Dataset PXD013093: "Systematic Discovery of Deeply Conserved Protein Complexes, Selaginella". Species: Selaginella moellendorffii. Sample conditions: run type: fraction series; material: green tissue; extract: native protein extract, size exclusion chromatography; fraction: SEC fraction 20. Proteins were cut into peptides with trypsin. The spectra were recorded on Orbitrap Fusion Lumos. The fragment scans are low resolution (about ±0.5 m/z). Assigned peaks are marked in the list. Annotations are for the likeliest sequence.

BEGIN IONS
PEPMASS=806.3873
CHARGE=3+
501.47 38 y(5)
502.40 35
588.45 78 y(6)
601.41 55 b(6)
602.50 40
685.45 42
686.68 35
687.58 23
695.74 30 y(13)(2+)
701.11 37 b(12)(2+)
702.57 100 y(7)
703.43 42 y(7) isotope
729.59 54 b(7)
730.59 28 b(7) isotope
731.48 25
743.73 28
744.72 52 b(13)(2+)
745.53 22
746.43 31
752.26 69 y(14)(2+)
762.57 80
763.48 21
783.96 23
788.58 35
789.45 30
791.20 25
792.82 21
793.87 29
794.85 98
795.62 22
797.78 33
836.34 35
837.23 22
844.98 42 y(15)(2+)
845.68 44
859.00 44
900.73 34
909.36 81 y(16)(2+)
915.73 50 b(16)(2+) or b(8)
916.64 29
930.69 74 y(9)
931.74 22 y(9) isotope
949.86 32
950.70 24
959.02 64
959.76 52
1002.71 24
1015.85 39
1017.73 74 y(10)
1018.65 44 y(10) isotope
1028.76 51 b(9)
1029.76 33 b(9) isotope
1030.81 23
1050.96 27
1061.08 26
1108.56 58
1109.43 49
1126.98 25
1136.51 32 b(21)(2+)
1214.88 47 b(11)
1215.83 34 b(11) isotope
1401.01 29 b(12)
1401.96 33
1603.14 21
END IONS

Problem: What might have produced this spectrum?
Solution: {"LADAMVQWIDAWSDINSPEGAK": "secure"}

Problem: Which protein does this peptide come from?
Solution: UDP-arabinopyranose mutase (RGP2-1, D8QNK1), residues 322 to 343.

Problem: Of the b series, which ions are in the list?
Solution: b6, b7, b9, b11, b12, b13 and b21.

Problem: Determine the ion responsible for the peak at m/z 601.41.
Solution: m/z 601.41: b(6), the first 6 residues (LADAMV), charge 1+.

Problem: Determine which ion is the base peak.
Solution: Identity of m/z 702.57: y(7) - the last 7 residues (NSPEGAK), charge 1+.